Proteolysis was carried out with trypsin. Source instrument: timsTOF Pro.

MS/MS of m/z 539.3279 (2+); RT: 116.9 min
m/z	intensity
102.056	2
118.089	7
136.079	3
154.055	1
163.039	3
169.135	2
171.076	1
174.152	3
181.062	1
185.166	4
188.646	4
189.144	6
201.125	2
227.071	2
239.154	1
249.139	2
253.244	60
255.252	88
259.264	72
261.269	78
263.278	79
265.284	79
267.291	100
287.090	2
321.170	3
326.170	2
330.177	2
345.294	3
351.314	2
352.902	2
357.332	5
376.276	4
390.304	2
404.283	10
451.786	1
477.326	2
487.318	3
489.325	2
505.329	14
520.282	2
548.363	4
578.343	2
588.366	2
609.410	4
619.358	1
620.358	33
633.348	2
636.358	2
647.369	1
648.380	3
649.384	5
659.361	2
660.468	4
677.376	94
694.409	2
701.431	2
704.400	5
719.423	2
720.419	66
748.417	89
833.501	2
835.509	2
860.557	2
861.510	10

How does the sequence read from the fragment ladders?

The precursor, m/z 539.3279 with charge state 2+, has neutral mass 1076.641 Da.

b series (read from the N-terminus; start 1.007, a proton):
b1 404.283: +403.276 = V with the terminal +304.21
b2 505.329: +101.046 = T
b3 620.358: +115.029 = D
b4 677.376: +57.018 = G
b5 748.417: +71.041 = A
b6 861.510: +113.093 = L/I
Step from the last b ion to MH+ less water: 198.13 = a gap consistent with V + V

So far the sequence reads [TMTpro]-VTDGAL<gap 198.13>, with masses in place of the unread parts. Read L as L or I.

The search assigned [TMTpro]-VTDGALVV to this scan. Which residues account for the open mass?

Gap 198.13 -> VV (198.137)
The peptide's calculated mass is 1076.640 Da.

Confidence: 95%
Peak labels: {"b(1)": 404.283, "b(2)": 505.329, "b(3)": 620.358, "b(4)": 677.376, "b(5)": 748.417, "b(6)": 861.510, "b(2)-H2O": 487.318, "b(4)-H2O": 659.361, "a(4)": 649.384, "a(5)": 720.419, "a(6)": 833.501}